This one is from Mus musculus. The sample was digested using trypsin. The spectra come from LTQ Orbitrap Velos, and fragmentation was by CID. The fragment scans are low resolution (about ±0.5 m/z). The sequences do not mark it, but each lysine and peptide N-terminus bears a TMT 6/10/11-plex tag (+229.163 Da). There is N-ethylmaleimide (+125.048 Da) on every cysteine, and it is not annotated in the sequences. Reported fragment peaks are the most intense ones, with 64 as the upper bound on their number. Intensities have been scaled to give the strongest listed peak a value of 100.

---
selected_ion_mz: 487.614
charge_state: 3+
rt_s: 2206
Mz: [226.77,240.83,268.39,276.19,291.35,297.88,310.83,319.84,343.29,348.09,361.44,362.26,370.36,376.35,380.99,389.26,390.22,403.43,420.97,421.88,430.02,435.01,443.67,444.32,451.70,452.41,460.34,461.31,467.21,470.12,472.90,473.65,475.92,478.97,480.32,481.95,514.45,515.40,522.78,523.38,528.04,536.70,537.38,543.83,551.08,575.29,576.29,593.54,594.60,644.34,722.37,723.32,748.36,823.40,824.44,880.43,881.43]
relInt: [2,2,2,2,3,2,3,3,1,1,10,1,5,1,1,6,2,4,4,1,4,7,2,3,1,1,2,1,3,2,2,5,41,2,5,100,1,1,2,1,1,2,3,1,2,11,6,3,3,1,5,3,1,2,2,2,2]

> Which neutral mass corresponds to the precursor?
It is 1459.820 Da, since (m/z − 1.00728) × 3 gives that value.

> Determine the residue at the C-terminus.
It is arginine (R).

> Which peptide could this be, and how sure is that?
LHTGTFWLTR - 99%

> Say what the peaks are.
  276.19 y2
  389.26 y3
  575.29 y4
  722.37 y5
  823.40 y6
  880.43 y7
  480.32 b2
  291.35 b3^2
  319.84 b4^2
  370.36 b5^2
  443.67 b6^2
  536.70 b7^2
  593.54 b8^2
  361.44 b5-H2O^2 or y5^2
  481.95 precursor-H2O^3
  390.22 y3 M+1
  881.43 y7 M+1